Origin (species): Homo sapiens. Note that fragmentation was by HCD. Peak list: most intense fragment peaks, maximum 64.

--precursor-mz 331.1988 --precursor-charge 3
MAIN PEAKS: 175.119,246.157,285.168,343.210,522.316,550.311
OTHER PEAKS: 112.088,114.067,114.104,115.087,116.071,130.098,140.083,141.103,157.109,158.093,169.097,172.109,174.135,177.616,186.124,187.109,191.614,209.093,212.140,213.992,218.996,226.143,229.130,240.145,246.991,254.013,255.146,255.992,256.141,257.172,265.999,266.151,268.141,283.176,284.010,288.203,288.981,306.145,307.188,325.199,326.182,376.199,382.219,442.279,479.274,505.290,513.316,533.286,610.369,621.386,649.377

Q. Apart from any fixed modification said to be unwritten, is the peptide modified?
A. No modification to report.

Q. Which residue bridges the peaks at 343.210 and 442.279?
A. The spacing of 99.069 matches valine (V), whose residue mass is 99.068.

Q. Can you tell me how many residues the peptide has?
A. Residue count: 9.

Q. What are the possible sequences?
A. {"RQPPAVPAR": "99%"}

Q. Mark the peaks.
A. {"y3": 343.210, "b5": 550.311, "b2": 285.168, "y1": 175.119, "a5": 522.316, "y2": 246.157, "y3(2+)": 172.109, "y3-NH3": 326.182, "int(PA)": 169.097, "y3-H2O": 325.199, "b3(2+)": 191.614, "y5": 513.316, "b2-NH3": 268.141, "y4": 442.279, "y1-H2O": 157.109, "a6": 621.386, "y1-NH3": 158.093, "int(PA-CO)": 141.103, "y2-NH3": 229.130, "a2": 257.172, "b3": 382.219, "y6": 610.369, "R-NH3 immonium": 112.088, "b5-NH3": 533.286, "b4": 479.274, "int(PPA)": 266.151, "b6": 649.377}

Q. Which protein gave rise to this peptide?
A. Disabled homolog 2 (DAB2, P98082), residues 661 to 669.

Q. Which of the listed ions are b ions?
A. b2, b3, b4, b5 and b6.